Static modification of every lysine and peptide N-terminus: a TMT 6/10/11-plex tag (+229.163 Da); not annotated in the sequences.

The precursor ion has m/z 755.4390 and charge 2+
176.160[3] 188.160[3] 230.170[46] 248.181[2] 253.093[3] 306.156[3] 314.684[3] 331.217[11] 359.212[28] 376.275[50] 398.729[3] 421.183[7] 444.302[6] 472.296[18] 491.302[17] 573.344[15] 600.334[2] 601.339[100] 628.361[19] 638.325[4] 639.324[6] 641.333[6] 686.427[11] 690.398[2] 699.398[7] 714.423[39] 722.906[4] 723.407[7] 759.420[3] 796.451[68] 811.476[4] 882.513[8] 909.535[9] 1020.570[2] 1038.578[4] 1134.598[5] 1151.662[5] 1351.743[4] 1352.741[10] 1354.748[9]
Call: ELEIPAHDK [very high, 99%]
Molecular formula: C62[13C]8H114N14[15N]2O20
Intensity explained: 88%
Backbone bonds with an ion: 8 of 8
From protein: S-methyl-5'-thioadenosine phosphorylase (Mtap, Q9V813)
Order not fixed by the main ion series: none
Ion assignments: cleaved tag (230.170); internal HD (253.093); internal PAH (306.156); a1 (331.217); b1 (359.212); y1 (376.275); y5 2+ (398.729); internal PAHD (421.183); a2 (444.302); b2 (472.296); y2 (491.302); a3 (573.344); b3 (601.339); y3 (628.361); a4 (686.427); y4 (699.398); b4 (714.423); y5 (796.451); b5 (811.476); b6 (882.513); y6 (909.535); y7-H2O (1020.570); y7 (1038.578); b8 (1134.598); y8 (1151.662)

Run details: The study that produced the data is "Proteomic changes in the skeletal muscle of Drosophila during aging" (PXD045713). The analysed material came from Drosophila melanogaster. Experimental condition: run type: fraction series; strain: w1118; material: thorax (skeletal muscle), male; mixed conditions: age 1 week and 8 weeks; fraction: 8. The protein sample was treated with trypsin for digestion. Run on Orbitrap Fusion, fragmented with HCD.